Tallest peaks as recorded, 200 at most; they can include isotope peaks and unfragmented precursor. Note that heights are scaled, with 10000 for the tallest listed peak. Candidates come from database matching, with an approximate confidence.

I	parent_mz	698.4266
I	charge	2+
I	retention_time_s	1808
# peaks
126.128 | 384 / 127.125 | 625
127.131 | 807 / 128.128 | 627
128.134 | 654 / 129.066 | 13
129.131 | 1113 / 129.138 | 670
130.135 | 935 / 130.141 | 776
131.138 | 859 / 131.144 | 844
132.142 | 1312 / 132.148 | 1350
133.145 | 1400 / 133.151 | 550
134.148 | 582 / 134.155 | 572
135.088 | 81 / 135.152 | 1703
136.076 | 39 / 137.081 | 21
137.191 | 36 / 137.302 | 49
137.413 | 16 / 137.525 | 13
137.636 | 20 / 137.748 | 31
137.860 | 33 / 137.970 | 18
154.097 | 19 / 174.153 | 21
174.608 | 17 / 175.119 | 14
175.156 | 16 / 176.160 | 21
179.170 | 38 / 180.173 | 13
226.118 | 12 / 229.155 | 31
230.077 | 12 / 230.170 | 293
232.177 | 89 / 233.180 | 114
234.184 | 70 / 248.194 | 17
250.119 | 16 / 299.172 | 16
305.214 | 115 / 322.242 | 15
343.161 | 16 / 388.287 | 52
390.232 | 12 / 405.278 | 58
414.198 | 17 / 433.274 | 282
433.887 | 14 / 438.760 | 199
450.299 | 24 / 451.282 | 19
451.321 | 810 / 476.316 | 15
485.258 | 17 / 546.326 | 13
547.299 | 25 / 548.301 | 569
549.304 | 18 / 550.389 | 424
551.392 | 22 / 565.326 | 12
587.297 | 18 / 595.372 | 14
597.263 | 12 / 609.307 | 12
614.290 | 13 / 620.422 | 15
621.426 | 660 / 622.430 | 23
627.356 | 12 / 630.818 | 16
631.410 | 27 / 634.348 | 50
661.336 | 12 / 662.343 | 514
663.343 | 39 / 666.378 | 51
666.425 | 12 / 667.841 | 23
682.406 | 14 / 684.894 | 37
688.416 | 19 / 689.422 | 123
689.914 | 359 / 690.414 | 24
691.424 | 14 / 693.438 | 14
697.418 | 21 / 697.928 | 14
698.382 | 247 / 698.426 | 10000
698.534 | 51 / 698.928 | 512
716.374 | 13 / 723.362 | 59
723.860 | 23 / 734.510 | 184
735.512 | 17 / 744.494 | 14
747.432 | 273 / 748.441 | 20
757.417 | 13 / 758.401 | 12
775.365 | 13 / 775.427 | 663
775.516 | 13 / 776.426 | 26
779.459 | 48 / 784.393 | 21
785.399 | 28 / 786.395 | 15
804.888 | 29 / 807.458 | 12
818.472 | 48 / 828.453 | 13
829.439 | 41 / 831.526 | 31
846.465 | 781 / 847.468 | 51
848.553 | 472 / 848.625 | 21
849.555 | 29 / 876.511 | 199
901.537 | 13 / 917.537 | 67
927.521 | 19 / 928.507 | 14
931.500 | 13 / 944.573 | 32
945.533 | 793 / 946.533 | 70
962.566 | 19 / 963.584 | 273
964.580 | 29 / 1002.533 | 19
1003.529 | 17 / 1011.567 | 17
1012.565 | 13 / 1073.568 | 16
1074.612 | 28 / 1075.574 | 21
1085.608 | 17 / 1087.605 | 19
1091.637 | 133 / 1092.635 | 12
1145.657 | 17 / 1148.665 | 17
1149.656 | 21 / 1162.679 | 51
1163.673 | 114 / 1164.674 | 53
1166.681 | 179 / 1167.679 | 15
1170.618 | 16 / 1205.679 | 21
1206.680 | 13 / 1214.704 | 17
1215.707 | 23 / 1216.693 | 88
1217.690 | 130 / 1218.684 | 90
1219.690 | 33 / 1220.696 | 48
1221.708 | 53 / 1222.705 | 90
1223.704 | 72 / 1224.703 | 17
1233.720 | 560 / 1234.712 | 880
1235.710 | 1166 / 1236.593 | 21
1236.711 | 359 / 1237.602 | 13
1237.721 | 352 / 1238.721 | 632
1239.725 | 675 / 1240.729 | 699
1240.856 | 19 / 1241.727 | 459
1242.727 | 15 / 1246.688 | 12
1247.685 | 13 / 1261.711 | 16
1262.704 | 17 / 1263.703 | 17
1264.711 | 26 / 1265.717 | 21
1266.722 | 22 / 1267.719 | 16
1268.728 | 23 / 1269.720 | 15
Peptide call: (tmtpro)-QDNIAVK(tmtpro)
How sure: very high
Not ruled out: none found
Elemental formula: C49[13C]14H108N12[15N]4O18
Error: +0.6 ppm
Bond coverage: 6 of 6
Protein's organism: Mus musculus
Precursor neutral mass: 1394.839 Da
Residues the ladder does not order: none
Explained peaks:
- reporter, 126.128
- reporter, 127.125
- reporter, 127.131
- reporter, 128.128
- reporter, 128.134
- reporter, 129.131
- reporter, 129.138
- reporter, 130.135
- reporter, 130.141
- reporter, 131.138
- reporter, 131.144
- reporter, 132.142
- reporter, 132.148
- reporter, 133.145
- reporter, 133.151
- reporter, 134.148
- reporter, 134.155
- reporter, 135.152
- DN internal, 230.077
- NIA internal, 299.172
- tag ion, 305.214
- DNI internal, 343.161
- a1, 405.278
- DNIA internal, 414.198
- b1, 433.274
- y1, 451.321
- b2, 548.301
- b2 iso1, 549.304
- y2, 550.389
- y2 iso1, 551.392
- y3, 621.426
- y3 iso1, 622.430
- a3, 634.348
- b3, 662.343
- b3 iso1, 663.343
- precursor-H2O++, 689.422
- precursor-NH3++, 689.914
- precursor-NH3++ iso1, 690.414
- precursor++, 698.426
- precursor++ iso1, 698.928
- y4, 734.510
- y4 iso1, 735.512
- a4, 747.432
- a4 iso1, 748.441
- b4-H2O, 757.417
- b4-NH3, 758.401
- b4, 775.427
- b4 iso1, 776.426
- a5, 818.472
- b5-H2O, 828.453
- b5-NH3, 829.439
- y5-NH3, 831.526
- b5, 846.465
- b5 iso1, 847.468
- y5, 848.553
- y5 iso1, 849.555
- a6, 917.537
- b6-H2O, 927.521
- b6-NH3, 928.507
- b6, 945.533
- b6 iso1, 946.533
- y6, 963.584
- y6 iso1, 964.580

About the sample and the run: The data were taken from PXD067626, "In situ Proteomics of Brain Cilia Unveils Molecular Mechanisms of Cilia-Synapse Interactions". Biological source: Mus musculus. Experimental condition: extract: streptavidin-enriched biotinylated proteins; fraction: fraction 5. Proteins were digested with trypsin. Ions fragmented via HCD.